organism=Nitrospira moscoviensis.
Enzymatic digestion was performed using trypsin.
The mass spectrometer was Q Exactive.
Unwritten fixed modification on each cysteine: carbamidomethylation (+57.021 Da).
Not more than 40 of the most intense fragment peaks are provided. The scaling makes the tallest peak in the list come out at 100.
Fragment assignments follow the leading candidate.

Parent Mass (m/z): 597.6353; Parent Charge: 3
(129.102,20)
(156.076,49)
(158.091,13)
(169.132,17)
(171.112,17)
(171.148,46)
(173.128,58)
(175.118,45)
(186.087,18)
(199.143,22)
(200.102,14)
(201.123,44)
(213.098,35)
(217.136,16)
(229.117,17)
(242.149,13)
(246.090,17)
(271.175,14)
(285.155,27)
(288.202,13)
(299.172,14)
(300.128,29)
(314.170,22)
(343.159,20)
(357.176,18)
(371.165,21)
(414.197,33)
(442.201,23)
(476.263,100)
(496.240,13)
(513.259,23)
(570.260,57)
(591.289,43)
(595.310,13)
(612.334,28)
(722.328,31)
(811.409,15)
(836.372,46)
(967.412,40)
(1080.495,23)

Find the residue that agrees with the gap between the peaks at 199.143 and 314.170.
The gap comes to 115.027. The residue that fits is aspartate (D), residue mass 115.027.

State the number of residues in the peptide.
A total of 16 residues.

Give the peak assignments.
175.118: y1, 288.202: y2, 476.263: y4, 591.289: y5, 722.328: y6, 836.372: y7, 967.412: y8, 1080.495: y9, 199.143: b2, 314.170: b3, 612.334: b6, 158.091: y1-NH3, 271.175: y2-NH3, 595.310: b6-NH3, 171.148: a2, 171.112: int(AV), 186.087: int(NA), 201.123: int(DL-CO), 229.117: int(DL), 246.090: int(MN), 285.155: int(NAV), 299.172: int(LNA), 343.159: int(DLN), 414.197: int(DLNA)

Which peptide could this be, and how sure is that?
VVDLNAVIMNMDGMLR
Posterior probability: 0.99